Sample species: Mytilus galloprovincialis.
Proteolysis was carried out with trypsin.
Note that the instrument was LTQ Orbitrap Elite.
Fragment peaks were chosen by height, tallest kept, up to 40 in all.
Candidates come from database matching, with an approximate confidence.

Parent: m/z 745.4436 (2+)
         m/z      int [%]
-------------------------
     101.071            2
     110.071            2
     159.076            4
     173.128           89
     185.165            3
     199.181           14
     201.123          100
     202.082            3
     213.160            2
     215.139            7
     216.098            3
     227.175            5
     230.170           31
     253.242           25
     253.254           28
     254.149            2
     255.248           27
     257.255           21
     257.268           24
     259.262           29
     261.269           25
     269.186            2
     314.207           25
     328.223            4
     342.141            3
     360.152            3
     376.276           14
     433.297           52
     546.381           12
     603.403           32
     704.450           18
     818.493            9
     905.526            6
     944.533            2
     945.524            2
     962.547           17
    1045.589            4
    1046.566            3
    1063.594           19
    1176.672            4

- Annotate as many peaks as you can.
  159.076 [internal-TG], 173.128 [a2], 185.165 [internal-VL-CO], 199.181 [internal-LI-CO], 201.123 [b2], 202.082 [internal-SN], 213.160 [internal-VL], 215.139 [internal-IT], 216.098 [internal-NT], 227.175 [internal-LI], 230.170 [tag ion], 314.207 [b3], 328.223 [internal-LIT], 360.152 [internal-TGSN], 376.276 [y1], 433.297 [y2], 546.381 [y3], 603.403 [y4], 704.450 [y5], 818.493 [y6], 905.526 [y7], 944.533 [y8-H2O], 945.524 [y8-NH3], 962.547 [y8], 1045.589 [y9-H2O], 1046.566 [y9-NH3], 1063.594 [y9], 1176.672 [y10]

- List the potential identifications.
  TVLITGSNTGIGK[+229.1629] (prob. 0.99)